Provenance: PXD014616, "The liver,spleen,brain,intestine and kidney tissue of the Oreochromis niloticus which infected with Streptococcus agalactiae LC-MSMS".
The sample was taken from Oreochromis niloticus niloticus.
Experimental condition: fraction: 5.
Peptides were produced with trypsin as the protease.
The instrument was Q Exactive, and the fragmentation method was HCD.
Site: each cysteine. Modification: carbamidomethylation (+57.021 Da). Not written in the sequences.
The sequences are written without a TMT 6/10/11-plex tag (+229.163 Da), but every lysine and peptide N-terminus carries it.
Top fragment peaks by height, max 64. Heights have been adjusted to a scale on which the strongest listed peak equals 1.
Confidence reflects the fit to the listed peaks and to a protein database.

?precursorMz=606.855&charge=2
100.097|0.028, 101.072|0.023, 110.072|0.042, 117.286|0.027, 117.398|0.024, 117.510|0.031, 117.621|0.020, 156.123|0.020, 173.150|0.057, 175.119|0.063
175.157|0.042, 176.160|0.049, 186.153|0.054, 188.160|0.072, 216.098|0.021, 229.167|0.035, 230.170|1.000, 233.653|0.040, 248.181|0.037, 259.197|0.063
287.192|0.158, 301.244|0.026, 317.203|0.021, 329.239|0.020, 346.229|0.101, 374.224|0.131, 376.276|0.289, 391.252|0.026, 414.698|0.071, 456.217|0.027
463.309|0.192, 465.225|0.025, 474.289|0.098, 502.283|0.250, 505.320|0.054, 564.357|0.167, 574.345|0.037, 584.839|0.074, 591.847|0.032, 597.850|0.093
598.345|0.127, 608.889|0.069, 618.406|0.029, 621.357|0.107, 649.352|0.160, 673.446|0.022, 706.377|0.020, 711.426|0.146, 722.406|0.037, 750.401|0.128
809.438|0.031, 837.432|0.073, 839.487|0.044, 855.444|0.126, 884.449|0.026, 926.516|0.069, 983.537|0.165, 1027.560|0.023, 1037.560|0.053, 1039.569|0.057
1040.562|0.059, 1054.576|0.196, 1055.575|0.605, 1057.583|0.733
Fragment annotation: 376.276 y1 +K, 463.309 y2 +S, 564.357 y3 +T, 711.426 y4 +F, 839.487 y5 +Q, 926.516 y6 +S, 287.192 b1 +G, 374.224 b2 +S, 502.283 b3 +Q, 649.352 b4 +F, 750.401 b5 +T, 837.432 b6 +S, 259.197 a1, 346.229 a2, 474.289 a3, 621.357 a4, 722.406 a5, 809.438 a6, 597.850 prec-H2O++, 598.345 prec-NH3++, 101.072 immonium Q, 230.170 cleaved tag
Top candidate: GSQFTSK [near certain, 99%]
Modified residues: only the fixed ones
Calculated monoisotopic mass: 1211.6916 Da
Bond coverage: 6 of 6
Order not shown by the fragments: none